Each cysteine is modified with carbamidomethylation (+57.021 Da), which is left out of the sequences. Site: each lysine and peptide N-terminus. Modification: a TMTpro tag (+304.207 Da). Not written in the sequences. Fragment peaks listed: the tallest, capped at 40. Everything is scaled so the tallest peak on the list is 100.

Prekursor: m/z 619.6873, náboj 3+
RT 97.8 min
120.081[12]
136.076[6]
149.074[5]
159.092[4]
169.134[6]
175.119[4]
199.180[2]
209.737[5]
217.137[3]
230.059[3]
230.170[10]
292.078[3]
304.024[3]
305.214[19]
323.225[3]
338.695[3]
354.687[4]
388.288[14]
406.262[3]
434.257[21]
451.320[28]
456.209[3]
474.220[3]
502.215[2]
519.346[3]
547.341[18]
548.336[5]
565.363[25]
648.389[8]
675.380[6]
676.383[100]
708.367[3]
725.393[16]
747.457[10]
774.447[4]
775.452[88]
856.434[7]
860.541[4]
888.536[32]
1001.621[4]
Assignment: ELEVLLMCNK
Posterior probability: 99%
Calculated monoisotopic mass: 1856.0397 Da; Precursor error: +0.2 ppm; Intensity explained: 79%; Backbone bonds with an ion: 9 of 9; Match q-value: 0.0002
Peaks accounted for: 292.078 = MC internal, 305.214 = intact tag, 354.687 = y3-NH3++, 406.262 = a1+, 434.257 = b1+, 451.320 = y1+, 519.346 = a2+, 547.341 = b2+, 548.336 = y2-NH3+, 565.363 = y2+, 648.389 = a3+, 676.383 = b3+, 708.367 = y3-NH3+, 725.393 = y3+, 747.457 = a4+, 775.452 = b4+, 856.434 = y4+, 860.541 = a5+, 888.536 = b5+, 1001.621 = b6+

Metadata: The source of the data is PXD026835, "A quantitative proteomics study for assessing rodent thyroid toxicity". Taxonomy: Rattus norvegicus. Sample details: strain: Wistar (RjHan:WI), male; material: liver; fraction: 2. The protein sample was treated with trypsin for digestion. These are HCD spectra acquired on Q Exactive HF.